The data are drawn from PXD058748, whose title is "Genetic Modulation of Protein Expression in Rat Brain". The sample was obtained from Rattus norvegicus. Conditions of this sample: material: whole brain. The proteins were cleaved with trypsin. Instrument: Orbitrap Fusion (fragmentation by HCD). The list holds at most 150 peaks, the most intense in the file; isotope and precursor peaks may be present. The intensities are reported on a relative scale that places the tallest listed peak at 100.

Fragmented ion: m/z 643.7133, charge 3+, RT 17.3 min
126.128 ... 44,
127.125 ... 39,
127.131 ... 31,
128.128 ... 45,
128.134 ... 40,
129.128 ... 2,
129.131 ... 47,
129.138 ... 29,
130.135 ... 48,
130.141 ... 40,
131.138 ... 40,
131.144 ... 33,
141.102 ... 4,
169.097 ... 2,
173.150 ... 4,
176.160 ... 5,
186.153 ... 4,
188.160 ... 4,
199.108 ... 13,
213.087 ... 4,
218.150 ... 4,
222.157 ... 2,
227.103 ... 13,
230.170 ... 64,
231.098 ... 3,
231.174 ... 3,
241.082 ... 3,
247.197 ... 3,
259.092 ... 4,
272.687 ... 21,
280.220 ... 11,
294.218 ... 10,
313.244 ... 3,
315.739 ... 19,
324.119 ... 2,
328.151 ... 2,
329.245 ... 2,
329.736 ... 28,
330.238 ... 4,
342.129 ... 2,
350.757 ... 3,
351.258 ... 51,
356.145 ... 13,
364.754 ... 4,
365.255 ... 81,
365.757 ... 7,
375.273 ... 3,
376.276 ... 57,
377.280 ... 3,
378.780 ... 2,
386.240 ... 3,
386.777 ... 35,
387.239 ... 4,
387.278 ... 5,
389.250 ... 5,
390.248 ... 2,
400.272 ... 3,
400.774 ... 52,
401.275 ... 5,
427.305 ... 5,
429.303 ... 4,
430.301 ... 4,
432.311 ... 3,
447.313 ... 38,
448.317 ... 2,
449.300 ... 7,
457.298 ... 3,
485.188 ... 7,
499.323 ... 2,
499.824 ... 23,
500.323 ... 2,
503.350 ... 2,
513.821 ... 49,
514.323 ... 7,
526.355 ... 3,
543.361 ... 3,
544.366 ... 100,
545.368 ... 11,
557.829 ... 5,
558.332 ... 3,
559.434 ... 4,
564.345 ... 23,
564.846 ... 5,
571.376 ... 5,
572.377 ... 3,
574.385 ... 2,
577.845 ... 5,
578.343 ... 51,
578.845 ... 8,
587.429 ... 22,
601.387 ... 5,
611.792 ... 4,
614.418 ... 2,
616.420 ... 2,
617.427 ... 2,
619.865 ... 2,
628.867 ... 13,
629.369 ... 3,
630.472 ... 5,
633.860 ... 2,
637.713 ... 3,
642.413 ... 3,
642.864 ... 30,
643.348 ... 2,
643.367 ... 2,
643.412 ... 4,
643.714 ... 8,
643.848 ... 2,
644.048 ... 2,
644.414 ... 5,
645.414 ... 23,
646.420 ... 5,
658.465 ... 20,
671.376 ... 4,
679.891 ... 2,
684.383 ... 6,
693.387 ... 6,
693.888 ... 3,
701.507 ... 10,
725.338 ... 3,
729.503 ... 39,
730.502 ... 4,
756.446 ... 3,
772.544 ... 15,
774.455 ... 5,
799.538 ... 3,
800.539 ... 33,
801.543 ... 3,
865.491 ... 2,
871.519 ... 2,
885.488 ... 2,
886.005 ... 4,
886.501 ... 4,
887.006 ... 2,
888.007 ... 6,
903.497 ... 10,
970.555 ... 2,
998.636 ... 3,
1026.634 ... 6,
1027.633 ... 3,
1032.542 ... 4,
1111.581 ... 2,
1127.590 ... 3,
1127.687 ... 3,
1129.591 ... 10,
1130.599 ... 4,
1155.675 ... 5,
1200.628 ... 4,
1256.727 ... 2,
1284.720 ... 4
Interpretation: [+229.1629]-K[+229.1629]AAAPEEETPAK[+229.1629]
Conf.: very high, 99%
Alternatives: n/a
PTMs: a TMT 6/10/11-plex tag on the N-terminus, a TMT 6/10/11-plex tag on K1 and a TMT 6/10/11-plex tag on K12 | Molecular formula: C77[13C]12H148N17[15N]3O26 | Error: -0.3 ppm | Backbone bonds with an ion: 11 of 11 | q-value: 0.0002 | Taxon: Rattus norvegicus | Neutral mass: 1928.118 Da | Order not shown by the fragments: none
Ions assigned: 126.128 (tag reporter) | 127.125 (tag reporter) | 127.131 (tag reporter) | 128.128 (tag reporter) | 128.134 (tag reporter) | 129.128 (tag reporter) | 129.131 (tag reporter) | 129.138 (tag reporter) | 130.135 (tag reporter) | 130.141 (tag reporter) | 131.138 (tag reporter) | 131.144 (tag reporter) | 141.102 (internal AP-28) | 169.097 (internal AP) | 199.108 (internal TP) | 213.087 (internal ET-18) | 227.103 (internal PE) | 230.170 (whole tag) | 231.098 (internal ET) | 231.174 (whole tag+i) | 241.082 (internal EE-18) | 259.092 (internal EE) | 272.687 (y3(2+)) | 294.218 (b1(2+)) | 328.151 (internal ETP) | 329.736 (b2(2+)) | 330.238 (b2(2+)+i) | 356.145 (internal PEE) | 365.255 (b3(2+)) | 365.757 (b3(2+)+i) | 376.276 (y1) | 377.280 (y1+i) | 400.774 (b4(2+)) | 401.275 (b4(2+)+i) | 429.303 (y2-18) | 447.313 (y2) | 448.317 (y2+i) | 449.300 (b5(2+)) | 485.188 (internal PEEE) | 513.821 (b6(2+)) | 514.323 (b6(2+)+i) | 526.355 (y3-18) | 544.366 (y3) | 545.368 (y3+i) | 559.434 (a1) | 578.343 (b7(2+)) | 578.845 (b7(2+)+i) | 587.429 (b1) | 630.472 (a2) | 633.860 (b8-18(2+)) | 637.713 (precursor-18(3+)) | 643.714 (precursor(3+)) | 644.048 (precursor(3+)+i) | 645.414 (y4) | 646.420 (y4+i) | 658.465 (b2) | 684.383 (b9-18(2+)) | 693.387 (b9(2+)) | 693.888 (b9(2+)+i) | 701.507 (a3) | 729.503 (b3) | 730.502 (b3+i) | 756.446 (y5-18) | 772.544 (a4) | 774.455 (y5) | 800.539 (b4) | 801.543 (b4+i) | 885.488 (y6-18) | 903.497 (y6) | 998.636 (a6) | 1026.634 (b6) | 1027.633 (b6+i) | 1032.542 (y7) | 1111.581 (y8-18) | 1127.687 (a7) | 1129.591 (y8) | 1130.599 (y8+i) | 1155.675 (b7) | 1200.628 (y9) | 1256.727 (a8) | 1284.720 (b8)